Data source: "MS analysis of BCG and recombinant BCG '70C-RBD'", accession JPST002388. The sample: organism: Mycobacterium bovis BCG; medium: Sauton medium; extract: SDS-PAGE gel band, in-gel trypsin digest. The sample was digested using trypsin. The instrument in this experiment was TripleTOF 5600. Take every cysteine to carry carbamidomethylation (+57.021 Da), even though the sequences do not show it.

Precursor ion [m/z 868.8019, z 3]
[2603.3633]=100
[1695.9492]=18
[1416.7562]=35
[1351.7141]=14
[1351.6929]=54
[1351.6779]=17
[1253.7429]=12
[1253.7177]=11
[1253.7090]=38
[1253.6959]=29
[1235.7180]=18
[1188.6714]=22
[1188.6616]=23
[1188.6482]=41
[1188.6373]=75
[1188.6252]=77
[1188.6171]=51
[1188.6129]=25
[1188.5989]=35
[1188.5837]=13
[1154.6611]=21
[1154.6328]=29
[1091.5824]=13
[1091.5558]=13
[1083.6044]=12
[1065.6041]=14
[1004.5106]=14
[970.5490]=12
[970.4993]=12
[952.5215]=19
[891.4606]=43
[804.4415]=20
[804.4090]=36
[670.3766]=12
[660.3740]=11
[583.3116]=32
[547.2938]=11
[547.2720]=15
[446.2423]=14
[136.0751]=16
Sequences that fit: {"ITVNELAQTLAVYPSLSGSITEAAR": "fairly high"}
Formula: C114H190N30O39
Calculated monoisotopic mass: 2603.3806 Da
Precursor error: +1.2 ppm
Cleavages seen: 11 of 24
Neutral mass: 2603.384 Da
Fragment ions: [(1188.6252, "y12"), (891.4606, "y9"), (1253.7090, "b12"), (804.4090, "y8"), (1416.7562, "b13"), (1154.6328, "b11"), (952.5215, "b9-H2O"), (1235.7180, "b12-H2O"), (1695.9492, "b16-H2O"), (1351.6779, "y13"), (136.0751, "Imm-Y"), (1065.6041, "b10-H2O"), (446.2423, "y4"), (1091.5824, "y11"), (670.3766, "b6"), (1083.6044, "b10"), (547.2938, "y5"), (660.3740, "y6")]